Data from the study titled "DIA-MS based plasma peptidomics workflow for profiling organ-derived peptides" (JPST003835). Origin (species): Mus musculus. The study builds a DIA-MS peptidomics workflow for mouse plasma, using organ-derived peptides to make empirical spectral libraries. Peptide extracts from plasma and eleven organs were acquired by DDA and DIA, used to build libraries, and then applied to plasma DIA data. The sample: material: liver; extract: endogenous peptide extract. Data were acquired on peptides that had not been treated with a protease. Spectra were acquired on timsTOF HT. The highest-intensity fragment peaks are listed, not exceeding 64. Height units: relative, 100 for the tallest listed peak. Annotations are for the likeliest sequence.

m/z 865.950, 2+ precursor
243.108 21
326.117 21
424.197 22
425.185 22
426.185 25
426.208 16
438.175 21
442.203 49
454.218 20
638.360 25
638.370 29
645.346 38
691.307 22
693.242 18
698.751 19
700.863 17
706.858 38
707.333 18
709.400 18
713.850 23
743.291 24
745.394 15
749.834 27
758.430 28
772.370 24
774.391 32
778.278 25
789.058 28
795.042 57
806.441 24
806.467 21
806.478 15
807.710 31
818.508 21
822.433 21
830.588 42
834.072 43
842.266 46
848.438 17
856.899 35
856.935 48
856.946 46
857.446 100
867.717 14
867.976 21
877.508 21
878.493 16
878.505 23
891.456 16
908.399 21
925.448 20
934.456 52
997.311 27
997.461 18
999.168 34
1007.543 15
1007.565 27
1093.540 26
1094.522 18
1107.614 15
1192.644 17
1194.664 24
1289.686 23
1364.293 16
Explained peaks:
ion	m/z
y(6)	638.360
y(7) +A	709.400
y(8) +P	806.441
y(12)	1192.644
y(13) +P	1289.686
y(13)^2	645.346
b(3) +QGG	243.108
b(5) +AQ	442.203
b(10)	925.448
b(12) +PA	1093.540
y(14)-NH3^2	700.863
b(5)-H2O	424.197
b(5)-NH3	425.185
b(10)-NH3	908.399
b(15)-NH3^2	713.850
parent-H2O^2	856.935
parent-NH3^2	857.446
Candidate: QGGAQPSVEAPAPPRPTA - highly likely
Modifications: none | Calculated monoisotopic mass: 1729.8747 Da | Intensity explained: 30% | Bond coverage: 6 of 17 | Protein's organism: Mus musculus | Precursor neutral mass: 1729.885 Da